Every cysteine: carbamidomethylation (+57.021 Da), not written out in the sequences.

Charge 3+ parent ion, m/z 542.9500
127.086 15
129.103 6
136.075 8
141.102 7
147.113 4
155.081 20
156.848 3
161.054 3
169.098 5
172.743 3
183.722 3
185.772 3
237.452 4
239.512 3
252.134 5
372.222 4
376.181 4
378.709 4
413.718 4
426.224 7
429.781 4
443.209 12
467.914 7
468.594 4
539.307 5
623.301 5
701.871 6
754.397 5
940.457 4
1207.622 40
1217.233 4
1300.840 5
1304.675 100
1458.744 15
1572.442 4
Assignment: APGPPPGLDATNLHNR [90%]
Calculated mass: 1625.8274 Da
Error: +0.5 ppm
Backbone bonds with an ion: 8 of 15
Protein: Vacuolar protein sorting-associated protein 13D (LOC113504679, A0A7E5WRG5)
Location: 792-807
Neutral mass: 1625.828 Da
Peaks accounted for: 127.086 (int PG-CO), 141.102 (a2+), 155.081 (int PG), 169.098 (b2+), 252.134 (int PGP), 426.224 (y3+), 467.914 (y13+++), 539.307 (y4+), 754.397 (y6+), 940.457 (y8+), 1207.622 (y11+), 1304.675 (y12+), 1458.744 (y14+)

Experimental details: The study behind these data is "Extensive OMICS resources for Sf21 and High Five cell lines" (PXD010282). Organisms in this study: Spodoptera frugiperda and Trichoplusia ni. Conditions of this sample: strain: High Five; material: cells; extract: tryptic peptides, high pH reversed-phase prefractionated; method: MaxQuant Andromeda peak list, HCD FTMS. Proteins were proteolysed with trypsin. Fragments with a clear isotope pattern were recalculated as singly charged ions.